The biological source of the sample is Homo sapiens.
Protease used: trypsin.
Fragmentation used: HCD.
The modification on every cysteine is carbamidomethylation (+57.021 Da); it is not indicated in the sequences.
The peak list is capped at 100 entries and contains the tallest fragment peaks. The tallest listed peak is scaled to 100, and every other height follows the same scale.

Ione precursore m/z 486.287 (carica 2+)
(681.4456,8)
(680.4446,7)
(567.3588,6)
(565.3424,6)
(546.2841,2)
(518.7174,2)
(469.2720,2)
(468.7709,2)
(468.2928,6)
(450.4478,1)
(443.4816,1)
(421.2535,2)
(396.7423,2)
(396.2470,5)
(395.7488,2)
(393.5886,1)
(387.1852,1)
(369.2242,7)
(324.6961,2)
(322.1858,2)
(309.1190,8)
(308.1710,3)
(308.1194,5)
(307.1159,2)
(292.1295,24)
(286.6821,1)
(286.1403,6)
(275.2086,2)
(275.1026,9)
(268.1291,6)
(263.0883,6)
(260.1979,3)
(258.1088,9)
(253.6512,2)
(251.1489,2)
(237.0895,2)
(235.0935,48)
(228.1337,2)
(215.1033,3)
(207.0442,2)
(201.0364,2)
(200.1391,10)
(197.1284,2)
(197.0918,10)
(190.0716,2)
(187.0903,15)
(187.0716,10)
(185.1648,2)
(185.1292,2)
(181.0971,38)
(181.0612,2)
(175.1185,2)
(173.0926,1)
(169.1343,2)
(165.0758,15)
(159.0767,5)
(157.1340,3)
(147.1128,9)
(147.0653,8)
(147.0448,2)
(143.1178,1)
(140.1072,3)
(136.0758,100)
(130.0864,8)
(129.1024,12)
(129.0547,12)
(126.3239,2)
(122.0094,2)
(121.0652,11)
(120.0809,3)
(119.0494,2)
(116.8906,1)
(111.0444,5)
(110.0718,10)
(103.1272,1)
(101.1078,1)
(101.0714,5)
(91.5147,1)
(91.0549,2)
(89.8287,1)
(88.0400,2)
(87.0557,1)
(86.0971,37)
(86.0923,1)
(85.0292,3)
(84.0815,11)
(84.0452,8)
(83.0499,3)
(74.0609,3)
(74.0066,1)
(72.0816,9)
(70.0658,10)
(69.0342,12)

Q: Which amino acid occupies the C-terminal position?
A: K, that is, lysine.

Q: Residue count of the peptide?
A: Residue count: 8.

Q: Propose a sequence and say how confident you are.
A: YQLVAHIK 95%

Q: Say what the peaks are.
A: 136.0758 (Imm-Y); 86.0971 (Imm-L/I); 292.1295 (b(2)); 129.1024 (y(1)-H2O); 84.0815 (Imm-K-NH3); 110.0718 (Imm-H); 147.1128 (y(1)); 72.0816 (Imm-V); 275.1026 (b(2)-NH3); 130.0864 (y(1)-NH3); 84.0452 (Imm-Q-NH3); 680.4446 (y(6)); 468.2928 (y(4)); 567.3588 (y(5)); 396.2470 (y(7)-NH3^2); 101.0714 (Imm-Q); 308.1710 (VAH internal); 260.1979 (y(2)); 421.2535 (LVAH internal); 322.1858 (AHI internal); 101.1078 (Imm-K)

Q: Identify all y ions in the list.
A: y1, y2, y4, y5 and y6.

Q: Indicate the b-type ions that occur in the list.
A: b2.

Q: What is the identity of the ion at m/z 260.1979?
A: For m/z 260.1979, the assignment is y(2): the last 2 residues (IK), charge 1+.